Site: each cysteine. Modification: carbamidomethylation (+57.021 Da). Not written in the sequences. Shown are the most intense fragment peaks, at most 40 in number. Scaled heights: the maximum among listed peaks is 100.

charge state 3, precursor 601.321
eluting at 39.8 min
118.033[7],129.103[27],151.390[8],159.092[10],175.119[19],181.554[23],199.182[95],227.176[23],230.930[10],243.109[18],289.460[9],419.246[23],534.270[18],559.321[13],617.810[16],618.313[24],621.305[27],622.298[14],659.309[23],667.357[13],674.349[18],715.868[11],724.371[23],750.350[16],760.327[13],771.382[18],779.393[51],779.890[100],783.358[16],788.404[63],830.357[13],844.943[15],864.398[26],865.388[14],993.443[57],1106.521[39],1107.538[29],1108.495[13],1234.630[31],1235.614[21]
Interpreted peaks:
175.119,y1 +R
419.246,y3 +MI
534.270,y4 +D
621.305,y5 +S
750.350,y6 +E
864.398,y7 +N
993.443,y8 +E
1106.521,y9 +I
1234.630,y10 +K
617.810,y10^2+
667.357,y11^2+ +V
724.371,y12^2+ +N
788.404,y13^2+ +Q
844.943,y14^2+ +I
227.176,b2 +LI
715.868,y12-NH3^2+
779.393,y13-H2O^2+
779.890,y13-NH3^2+
199.182,a2
243.109,internal-QN
618.313,y10^2+ iso1
What it could be:
1. LIQNVKIENESDMIR (prob. 99%)
Mods: none; Chemical formula: C76H132N22O26S; Calculated monoisotopic mass: 1800.9404 Da; Intensity explained: 70%; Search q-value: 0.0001; Neutral mass: 1800.941 Da

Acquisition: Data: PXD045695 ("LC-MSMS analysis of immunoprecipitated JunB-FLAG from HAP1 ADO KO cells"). The sample under study is from Homo sapiens. Proteins were cut into peptides with trypsin. Spectra were recorded on Orbitrap Eclipse using HCD fragmentation.